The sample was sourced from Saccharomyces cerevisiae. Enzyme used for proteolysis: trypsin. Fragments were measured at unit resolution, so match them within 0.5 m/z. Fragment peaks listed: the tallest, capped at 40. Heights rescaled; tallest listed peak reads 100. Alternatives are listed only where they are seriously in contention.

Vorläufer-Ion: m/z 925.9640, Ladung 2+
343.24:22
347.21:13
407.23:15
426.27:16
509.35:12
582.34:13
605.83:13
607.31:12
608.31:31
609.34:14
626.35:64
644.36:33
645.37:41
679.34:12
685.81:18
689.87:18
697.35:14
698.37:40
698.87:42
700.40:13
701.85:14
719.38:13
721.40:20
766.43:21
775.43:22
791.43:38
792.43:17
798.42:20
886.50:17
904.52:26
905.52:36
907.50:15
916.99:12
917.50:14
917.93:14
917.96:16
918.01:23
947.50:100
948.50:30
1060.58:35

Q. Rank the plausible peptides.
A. ALASATEFLPELNEAM[+15.9949]K (confidence 0.99)

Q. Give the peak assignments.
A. 343.24 [b4]; 347.21 [y3-H2O]; 608.31 [y5]; 609.34 [y5 isotope]; 626.35 [b7-H2O]; 644.36 [b7]; 719.38 [y12++]; 721.40 [y6]; 791.43 [b8]; 792.43 [b8 isotope]; 798.42 [y14++]; 886.50 [b9-H2O]; 904.52 [b9]; 916.99 [precursor-H2O++]; 947.50 [y8]; 948.50 [y8 isotope]; 1060.58 [y9]